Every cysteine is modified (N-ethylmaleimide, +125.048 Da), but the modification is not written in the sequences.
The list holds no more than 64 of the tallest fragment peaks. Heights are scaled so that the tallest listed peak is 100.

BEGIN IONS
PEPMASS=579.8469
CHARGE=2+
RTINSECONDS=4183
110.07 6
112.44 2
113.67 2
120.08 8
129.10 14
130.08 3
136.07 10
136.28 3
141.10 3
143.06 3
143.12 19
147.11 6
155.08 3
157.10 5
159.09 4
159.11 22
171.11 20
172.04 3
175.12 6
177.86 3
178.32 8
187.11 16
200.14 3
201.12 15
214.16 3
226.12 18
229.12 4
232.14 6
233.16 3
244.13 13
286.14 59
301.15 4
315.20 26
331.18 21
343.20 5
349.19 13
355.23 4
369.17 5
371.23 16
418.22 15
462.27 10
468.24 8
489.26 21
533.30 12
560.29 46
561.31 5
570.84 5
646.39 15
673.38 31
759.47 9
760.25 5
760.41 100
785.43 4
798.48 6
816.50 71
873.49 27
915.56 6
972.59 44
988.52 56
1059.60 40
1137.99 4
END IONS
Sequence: VSGVGLLALW[+15.9949]K, probable
Precursor neutral mass: 1157.679 Da; Order taken from the database: V1-S2
Identified fragments: 129.10 (y_1-H2O) | 130.08 (y_1-NH3) | 147.11 (y_1) | 159.09 (immonium W) | 159.11 (a_2) | 187.11 (b_2) | 226.12 (b_3-H2O) | 244.13 (b_3) | 301.15 (internal SGVG) | 315.20 (a_4) | 331.18 (y_2-H2O) | 343.20 (b_4) | 349.19 (y_2) | 355.23 (internal GLLA) | 462.27 (y_3) | 533.30 (y_4) | 570.84 (prec-H2O^2) | 646.39 (y_5) | 759.47 (y_6) | 816.50 (y_7) | 915.56 (y_8) | 972.59 (y_9)

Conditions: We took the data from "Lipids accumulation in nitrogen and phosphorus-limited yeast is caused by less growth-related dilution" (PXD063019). The study covers Yarrowia lipolytica and Rhodotorula toruloides. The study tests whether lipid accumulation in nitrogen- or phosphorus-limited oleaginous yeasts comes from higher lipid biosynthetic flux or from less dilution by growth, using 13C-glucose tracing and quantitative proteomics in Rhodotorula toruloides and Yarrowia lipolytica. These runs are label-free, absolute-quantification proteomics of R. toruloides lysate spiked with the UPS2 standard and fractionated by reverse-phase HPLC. Experimental condition: strain: IFO0880; material: cells; method: label-free data-dependent acquisition, Orbitrap Fusion Lumos. The protease used was trypsin. These are HCD spectra.